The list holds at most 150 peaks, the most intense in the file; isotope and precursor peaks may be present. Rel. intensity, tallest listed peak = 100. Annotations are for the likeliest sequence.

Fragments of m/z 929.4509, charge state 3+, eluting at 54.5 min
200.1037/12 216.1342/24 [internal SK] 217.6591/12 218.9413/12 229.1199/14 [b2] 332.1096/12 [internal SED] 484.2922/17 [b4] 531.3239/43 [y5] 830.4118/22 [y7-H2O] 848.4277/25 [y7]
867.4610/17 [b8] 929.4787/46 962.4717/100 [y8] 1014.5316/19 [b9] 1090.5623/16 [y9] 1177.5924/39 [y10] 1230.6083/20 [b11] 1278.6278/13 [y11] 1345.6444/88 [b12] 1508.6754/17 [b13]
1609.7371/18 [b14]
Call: VEVRPASQFSEDYTSKNW[Oxidation]DVSGLR (0.70)
Measured neutral mass: 2785.331 Da

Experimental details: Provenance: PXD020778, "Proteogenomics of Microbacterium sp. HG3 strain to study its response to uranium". Sample: Microbacterium sp. Peptides were produced with trypsin as the protease. Instrument: Q Exactive HF.